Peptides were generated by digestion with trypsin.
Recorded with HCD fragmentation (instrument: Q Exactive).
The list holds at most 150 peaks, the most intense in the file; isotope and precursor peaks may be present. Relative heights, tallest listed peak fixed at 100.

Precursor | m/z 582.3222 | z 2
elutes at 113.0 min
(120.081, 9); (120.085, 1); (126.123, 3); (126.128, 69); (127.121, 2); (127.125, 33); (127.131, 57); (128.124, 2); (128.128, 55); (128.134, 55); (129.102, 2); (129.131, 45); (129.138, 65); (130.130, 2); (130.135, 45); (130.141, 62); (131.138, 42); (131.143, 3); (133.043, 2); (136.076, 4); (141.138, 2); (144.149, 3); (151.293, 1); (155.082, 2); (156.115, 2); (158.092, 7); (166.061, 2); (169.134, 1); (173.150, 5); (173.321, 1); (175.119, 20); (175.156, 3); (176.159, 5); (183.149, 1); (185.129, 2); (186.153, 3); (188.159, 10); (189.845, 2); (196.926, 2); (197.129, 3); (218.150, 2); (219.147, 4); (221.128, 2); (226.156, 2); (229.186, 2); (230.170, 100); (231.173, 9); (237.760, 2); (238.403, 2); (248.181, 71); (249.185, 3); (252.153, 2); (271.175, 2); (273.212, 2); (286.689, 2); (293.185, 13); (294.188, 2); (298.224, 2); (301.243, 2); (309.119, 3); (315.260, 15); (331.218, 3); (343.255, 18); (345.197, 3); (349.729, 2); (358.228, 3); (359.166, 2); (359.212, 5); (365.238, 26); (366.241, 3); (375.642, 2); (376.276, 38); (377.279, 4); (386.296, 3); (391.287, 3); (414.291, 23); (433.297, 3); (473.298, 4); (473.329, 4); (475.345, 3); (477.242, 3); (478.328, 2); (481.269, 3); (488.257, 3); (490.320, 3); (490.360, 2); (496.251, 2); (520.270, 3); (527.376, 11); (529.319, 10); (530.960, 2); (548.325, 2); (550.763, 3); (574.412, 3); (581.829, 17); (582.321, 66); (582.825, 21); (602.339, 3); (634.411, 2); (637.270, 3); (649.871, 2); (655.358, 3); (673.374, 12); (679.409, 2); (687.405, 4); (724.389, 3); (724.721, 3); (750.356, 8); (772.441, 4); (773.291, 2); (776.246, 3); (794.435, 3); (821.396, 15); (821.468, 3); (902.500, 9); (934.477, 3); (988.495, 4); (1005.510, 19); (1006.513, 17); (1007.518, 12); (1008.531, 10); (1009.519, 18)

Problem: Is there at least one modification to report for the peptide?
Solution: Yes, specifically a TMT 6/10/11-plex tag on the N-terminus and carbamidomethylation on C4.

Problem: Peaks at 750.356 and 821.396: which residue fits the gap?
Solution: The residue matching the gap of 71.040 is alanine (A), residue mass 71.037.

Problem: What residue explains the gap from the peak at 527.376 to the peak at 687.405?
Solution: The gap amounts to 160.029; the matching residue is cysteine (C) with carbamidomethylation at residue mass 160.031.

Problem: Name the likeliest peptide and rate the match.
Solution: [TMT6plex]-LAIC[Carbamidomethyl]TGGSR
Match probability: 99%
Alternative assignments: n/a

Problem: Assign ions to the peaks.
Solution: [(230.170, "cleaved tag"), (126.128, "reporter ion"), (582.321, "p++"), (129.138, "reporter ion"), (130.141, "reporter ion"), (127.131, "reporter ion"), (128.128, "reporter ion"), (128.134, "reporter ion"), (129.131, "reporter ion"), (130.135, "reporter ion"), (131.138, "reporter ion"), (127.125, "reporter ion"), (414.291, "b2+"), (582.825, "p++ isotope"), (175.119, "y1+"), (343.255, "b1+"), (821.396, "y8+"), (315.260, "a1+"), (527.376, "b3+"), (231.173, "cleaved tag isotope"), (902.500, "b7+"), (750.356, "y7+"), (158.092, "y1-NH3+"), (687.405, "b4+"), (386.296, "a2+"), (637.270, "y6+"), (131.143, "reporter ion"), (126.123, "reporter ion"), (477.242, "y5+"), (359.166, "y4-NH3+"), (130.130, "reporter ion"), (128.124, "reporter ion"), (133.043, "imm(C(cam))"), (127.121, "reporter ion")]

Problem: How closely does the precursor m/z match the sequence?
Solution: The expected m/z is 582.3238, making the error -2.8 ppm.

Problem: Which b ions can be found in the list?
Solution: b1, b2, b3, b4 and b7.

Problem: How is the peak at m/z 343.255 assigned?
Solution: Ion: b1+. m/z: 343.255. Corresponds to the first residue (L), charge 1+.